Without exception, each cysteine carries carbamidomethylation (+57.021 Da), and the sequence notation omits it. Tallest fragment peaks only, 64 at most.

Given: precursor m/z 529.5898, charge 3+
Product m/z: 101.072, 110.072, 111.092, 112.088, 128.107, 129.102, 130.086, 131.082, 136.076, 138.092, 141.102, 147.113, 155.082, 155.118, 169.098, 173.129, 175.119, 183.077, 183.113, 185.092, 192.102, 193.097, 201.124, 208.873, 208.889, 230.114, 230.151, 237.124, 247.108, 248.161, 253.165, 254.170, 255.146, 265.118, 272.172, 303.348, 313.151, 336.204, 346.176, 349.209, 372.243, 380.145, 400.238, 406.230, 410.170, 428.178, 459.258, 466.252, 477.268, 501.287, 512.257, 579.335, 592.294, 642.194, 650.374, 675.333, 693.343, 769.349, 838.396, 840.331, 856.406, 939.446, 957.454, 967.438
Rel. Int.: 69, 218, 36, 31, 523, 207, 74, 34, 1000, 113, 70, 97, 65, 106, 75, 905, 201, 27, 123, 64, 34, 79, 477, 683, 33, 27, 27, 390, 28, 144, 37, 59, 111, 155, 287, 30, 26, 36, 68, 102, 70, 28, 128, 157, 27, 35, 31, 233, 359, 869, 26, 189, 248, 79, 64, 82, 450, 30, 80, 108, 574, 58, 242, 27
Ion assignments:
m/z 110.07: imm H
m/z 112.09: imm R-NH3
m/z 175.12: y1
m/z 255.15: y2-NH3
m/z 272.17: y2
m/z 336.20: b3
m/z 466.25: y4
m/z 579.34: y5
m/z 650.37: y6
m/z 840.33: b8
Top candidate: VVHCDGGDPALGHPR
P(correct): 90%
Modified residues: only the fixed ones
Formula: C66H103N23O21S
Monoisotopic mass: 1585.7420 Da
Bonds covered: 7 of 14
Protein match: Zinc finger CHCC-type domain-containing protein (BOX15_Mlig015598g1, A0A267GKV6)
Measured neutral mass: 1585.748 Da
Probable second peptide in the scan: VTYTDAGTTK (2+, m/z 528.76): y1 147.11, b2 201.12, y2 248.16, y3 349.21, y4 406.23, y5 477.27, y6 592.29, y7 693.34, y8 856.41, y9 957.45

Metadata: Source species: Macrostomum lignano. Experimental condition: strain: DV1; material: tail tissue; extract: deglycosylated. Digestion: trypsin. How were the spectra acquired? On Q Exactive, using HCD.